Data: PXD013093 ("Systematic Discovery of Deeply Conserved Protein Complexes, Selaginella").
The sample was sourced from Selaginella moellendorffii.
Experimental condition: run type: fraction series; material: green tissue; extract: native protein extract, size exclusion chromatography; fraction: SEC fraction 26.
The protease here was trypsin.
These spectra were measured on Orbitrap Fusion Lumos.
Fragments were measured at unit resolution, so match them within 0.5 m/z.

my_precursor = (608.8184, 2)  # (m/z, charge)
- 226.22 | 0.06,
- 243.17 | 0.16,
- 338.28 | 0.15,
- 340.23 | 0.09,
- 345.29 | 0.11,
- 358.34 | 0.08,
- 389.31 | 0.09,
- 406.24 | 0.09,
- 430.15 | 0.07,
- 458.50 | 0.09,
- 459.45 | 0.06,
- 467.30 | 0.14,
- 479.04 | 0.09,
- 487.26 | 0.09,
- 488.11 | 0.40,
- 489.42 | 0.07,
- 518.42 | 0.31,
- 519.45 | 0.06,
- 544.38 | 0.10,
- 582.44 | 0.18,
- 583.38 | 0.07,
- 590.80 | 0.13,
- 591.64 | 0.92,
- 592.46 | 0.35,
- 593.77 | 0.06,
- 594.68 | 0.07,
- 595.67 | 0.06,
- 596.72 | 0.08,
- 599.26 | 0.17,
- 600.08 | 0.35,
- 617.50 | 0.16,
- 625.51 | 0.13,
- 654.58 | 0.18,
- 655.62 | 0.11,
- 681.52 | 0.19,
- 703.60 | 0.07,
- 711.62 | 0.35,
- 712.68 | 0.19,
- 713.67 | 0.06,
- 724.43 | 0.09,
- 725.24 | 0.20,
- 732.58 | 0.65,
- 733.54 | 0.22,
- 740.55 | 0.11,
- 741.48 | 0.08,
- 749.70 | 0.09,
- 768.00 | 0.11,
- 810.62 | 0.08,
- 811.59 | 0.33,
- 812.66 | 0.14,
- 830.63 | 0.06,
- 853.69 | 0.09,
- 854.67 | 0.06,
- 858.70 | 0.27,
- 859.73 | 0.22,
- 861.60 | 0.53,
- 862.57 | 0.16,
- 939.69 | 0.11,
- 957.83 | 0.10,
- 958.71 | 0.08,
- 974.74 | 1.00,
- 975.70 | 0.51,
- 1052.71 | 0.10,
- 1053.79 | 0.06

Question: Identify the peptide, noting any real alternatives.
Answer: ELLEDVEELK
How sure: 99%
Also possible: none in contention

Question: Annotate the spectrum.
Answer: b2-17 (226.22), b2 (243.17), b3-18 (338.28), y3 (389.31), b4-18 (467.30), y8(2+) (488.11), y4 (518.42), y4+i (519.45), y9(2+) (544.38), b5-18 (582.44), b5-18+i (583.38), p-18(2+) (600.08), y5 (617.50), b6-18 (681.52), y6 (732.58), y6+i (733.54), b7-18 (810.62), y7 (861.60), y7+i (862.57), b8-18 (939.69), y8 (974.74), y8+i (975.70), b9-18 (1052.71), b9-18+i (1053.79)